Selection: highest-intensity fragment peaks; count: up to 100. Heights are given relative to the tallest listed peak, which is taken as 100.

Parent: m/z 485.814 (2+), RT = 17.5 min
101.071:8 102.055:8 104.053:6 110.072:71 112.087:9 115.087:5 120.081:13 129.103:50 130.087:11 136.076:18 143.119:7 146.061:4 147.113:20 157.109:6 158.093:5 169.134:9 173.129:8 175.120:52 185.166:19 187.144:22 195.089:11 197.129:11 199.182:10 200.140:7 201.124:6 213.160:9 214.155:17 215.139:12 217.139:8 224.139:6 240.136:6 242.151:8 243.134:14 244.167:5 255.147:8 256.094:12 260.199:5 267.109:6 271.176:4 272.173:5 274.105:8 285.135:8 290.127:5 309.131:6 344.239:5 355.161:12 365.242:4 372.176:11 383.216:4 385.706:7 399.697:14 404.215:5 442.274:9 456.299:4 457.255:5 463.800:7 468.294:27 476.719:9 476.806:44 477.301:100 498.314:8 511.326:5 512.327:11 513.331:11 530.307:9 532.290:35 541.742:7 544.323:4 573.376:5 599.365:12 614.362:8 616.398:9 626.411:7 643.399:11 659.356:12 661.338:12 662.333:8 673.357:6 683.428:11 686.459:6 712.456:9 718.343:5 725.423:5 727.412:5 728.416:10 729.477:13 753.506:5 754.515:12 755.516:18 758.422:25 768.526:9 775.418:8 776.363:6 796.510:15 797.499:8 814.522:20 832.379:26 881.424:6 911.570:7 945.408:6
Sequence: RQLLTALR
Conf.: moderate
Not ruled out: QLLTALRR [very low]
The fragments do not clearly separate these candidates.
What each peak is (first sequence):
- 101.07: immonium Q
- 112.09: immonium R-NH3
- 157.11: y1-H2O
- 158.09: y1-NH3
- 175.12: y1
- 271.18: y2-NH3
- 442.27: y4-H2O
- 476.81: p-H2O++
- 477.30: p-NH3++
- 573.38: y5
- 683.43: b6
- 686.46: y6
- 796.51: b7
- 797.50: y7-NH3
- 814.52: y7

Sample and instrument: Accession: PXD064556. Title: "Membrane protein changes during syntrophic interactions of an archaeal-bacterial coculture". Species listed for the study: Nitratidesulfovibrio vulgaris str. Hildenborough and Methanococcus maripaludis S2. The enzyme used for digestion was trypsin. Instrument = Orbitrap Exploris 480; fragmentation = HCD.